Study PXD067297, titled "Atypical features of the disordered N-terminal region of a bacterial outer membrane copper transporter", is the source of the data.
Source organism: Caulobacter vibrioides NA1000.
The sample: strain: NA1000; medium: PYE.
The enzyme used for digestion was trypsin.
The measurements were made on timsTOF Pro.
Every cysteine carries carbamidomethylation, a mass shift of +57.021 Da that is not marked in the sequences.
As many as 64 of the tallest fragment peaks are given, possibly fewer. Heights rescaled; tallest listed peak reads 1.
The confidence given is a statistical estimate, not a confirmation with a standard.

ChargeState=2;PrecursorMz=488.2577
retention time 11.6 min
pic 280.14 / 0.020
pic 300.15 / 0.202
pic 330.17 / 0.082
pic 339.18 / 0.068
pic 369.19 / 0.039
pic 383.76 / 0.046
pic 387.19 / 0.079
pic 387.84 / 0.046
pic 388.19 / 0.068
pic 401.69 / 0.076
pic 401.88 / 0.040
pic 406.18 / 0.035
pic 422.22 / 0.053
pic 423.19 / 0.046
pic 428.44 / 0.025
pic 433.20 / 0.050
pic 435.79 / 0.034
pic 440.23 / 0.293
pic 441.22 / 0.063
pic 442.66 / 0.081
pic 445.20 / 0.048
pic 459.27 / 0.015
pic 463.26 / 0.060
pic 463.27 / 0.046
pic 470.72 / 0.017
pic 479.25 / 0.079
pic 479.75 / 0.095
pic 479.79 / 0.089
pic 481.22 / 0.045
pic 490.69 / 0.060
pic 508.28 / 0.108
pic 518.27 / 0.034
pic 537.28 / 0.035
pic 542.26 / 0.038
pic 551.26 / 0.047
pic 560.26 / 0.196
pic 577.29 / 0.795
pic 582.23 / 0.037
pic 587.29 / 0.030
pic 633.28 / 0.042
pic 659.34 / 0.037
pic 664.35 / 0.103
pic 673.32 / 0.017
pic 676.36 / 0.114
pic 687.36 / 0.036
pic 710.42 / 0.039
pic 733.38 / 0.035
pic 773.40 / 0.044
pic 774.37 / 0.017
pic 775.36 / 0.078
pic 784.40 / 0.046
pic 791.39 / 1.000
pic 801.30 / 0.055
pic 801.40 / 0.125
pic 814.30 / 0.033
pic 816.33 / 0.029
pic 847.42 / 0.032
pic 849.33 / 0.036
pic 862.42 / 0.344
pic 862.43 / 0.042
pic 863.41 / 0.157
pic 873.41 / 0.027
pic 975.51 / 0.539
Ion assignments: 440.23 -> y3 +QHR, 577.29 -> y4 +H, 676.36 -> y5 +V, 791.39 -> y6 +D, 862.43 -> y7 +A, 300.15 -> b3 +LAD, 664.35 -> b6 +VHQ, 801.40 -> b7 +H, 422.22 -> y3-H2O, 560.26 -> y4-NH3, 659.34 -> y5-NH3, 330.17 -> y5-NH3++, 774.37 -> y6-NH3, 387.19 -> y6-H2O++, 518.27 -> b5-H2O, 773.40 -> a7, 479.25 -> parent-H2O++, 479.75 -> parent-NH3++, 975.51 -> parent, 423.19 -> int(ADVH)
Putative IDs:
1) LADVHQHR, probability 0.99
Modifications: none | Formula: C41H66N16O12 | Calculated monoisotopic mass: 974.5046 Da | Matched intensity: 63% | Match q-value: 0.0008 | From protein: Acyl-CoA dehydrogenase (CCNA_03184, A0A0H3CAZ0) | Organism: Caulobacter vibrioides | Neutral mass: 974.501 Da | Stretches of unproven order: none